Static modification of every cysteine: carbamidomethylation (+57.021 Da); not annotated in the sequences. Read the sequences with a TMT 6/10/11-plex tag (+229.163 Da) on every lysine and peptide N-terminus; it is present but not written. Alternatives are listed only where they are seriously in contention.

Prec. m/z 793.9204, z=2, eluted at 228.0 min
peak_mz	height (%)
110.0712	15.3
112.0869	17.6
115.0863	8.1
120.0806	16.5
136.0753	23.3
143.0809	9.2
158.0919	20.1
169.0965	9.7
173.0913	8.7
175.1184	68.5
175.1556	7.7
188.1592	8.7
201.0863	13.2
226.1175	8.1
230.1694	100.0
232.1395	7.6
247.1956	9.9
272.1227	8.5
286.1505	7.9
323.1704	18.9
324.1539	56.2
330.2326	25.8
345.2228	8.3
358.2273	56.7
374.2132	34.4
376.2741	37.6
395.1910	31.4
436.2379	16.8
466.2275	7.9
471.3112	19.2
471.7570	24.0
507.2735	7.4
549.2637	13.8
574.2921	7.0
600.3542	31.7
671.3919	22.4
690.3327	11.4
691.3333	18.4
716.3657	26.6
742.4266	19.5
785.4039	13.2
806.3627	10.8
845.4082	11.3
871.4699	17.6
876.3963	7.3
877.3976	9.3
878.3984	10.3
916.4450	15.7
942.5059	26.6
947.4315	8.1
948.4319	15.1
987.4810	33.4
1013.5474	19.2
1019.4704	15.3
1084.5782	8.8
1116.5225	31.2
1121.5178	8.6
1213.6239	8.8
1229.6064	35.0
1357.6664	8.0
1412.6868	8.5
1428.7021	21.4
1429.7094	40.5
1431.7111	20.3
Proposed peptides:
- QLEAAEAAAEAAGR	secure, 99%
Precursor error: -0.0 ppm | Explained intensity: 59% | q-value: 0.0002 | Source protein: Uncharacterized protein (CHLRE_14g622901v5, A0A2K3CY45) | Precursor neutral mass: 1585.826 Da
Assignments: 175.1184 y1; 232.1395 y2; 374.2132 y4; 574.2921 y6; 323.1704 y7 2+; 716.3657 y8; 845.4082 y9; 916.4450 y10; 987.4810 y11; 1116.5225 y12; 1229.6064 y13; 358.2273 b1; 471.3112 b2; 600.3542 b3; 671.3919 b4; 742.4266 b5; 871.4699 b6; 942.5059 b7; 1013.5474 b8; 1084.5782 b9; 1213.6239 b10; 158.0919 y1-NH3; 286.1505 y3-NH3; 330.2326 a1; 785.4039 p-NH3 2+; 115.0863 int AA-CO; 143.0809 int AA; 173.0913 int EA-CO; 201.0863 int EA; 272.1227 int EAA; 112.0869 immonium R-NH3; 230.1694 whole tag

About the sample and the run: Species of origin: Chlamydomonas reinhardtii. Conditions of this sample: method: TMT 6-plex, Q Exactive Plus. The peptides result from digestion with trypsin. Fragmented by HCD.